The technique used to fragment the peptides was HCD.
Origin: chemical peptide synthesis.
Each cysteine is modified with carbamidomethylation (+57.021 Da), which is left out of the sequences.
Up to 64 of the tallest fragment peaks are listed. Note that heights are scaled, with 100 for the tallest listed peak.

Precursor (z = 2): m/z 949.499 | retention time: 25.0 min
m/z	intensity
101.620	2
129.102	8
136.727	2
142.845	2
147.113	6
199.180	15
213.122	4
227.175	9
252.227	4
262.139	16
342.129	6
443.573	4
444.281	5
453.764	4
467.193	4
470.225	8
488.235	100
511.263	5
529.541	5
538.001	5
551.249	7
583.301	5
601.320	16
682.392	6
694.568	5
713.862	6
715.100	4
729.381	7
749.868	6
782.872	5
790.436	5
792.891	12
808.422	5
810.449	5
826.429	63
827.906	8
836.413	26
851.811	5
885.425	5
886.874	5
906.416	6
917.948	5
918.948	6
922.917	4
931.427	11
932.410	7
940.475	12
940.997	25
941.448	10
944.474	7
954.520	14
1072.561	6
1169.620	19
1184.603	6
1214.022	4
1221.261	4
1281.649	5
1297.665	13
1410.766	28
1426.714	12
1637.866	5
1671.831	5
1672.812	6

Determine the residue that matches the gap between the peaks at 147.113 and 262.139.
The gap equals 115.026 and corresponds to aspartate (D), which has a residue mass of 115.027.

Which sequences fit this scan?
LLSSAEQSQKPQLPEDK [firm]

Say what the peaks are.
129.102 → y1-H2O
147.113 → y1
199.180 → a2
227.175 → b2
262.139 → y2
342.129 → int. PED
470.225 → y4-H2O
488.235 → y4
583.301 → b6-H2O
601.320 → b6
713.862 → y12 2+
729.381 → b7
792.891 → y14 2+
808.422 → y7-H2O
826.429 → y7
827.906 → y15-NH3 2+
836.413 → y15 2+
940.475 → precursor-H2O 2+
940.997 → precursor-NH3 2+
944.474 → b9
954.520 → y8
1072.561 → b10
1169.620 → b11
1297.665 → b12
1410.766 → b13
1426.714 → y12
1671.831 → y15

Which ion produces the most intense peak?
m/z 488.235 is due to y4, that is, the last 4 residues (PEDK), charge 1+.

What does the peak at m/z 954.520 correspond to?
At m/z 954.520 the ion is y8, which denotes the last 8 residues (KPQLPEDK), charge 1+.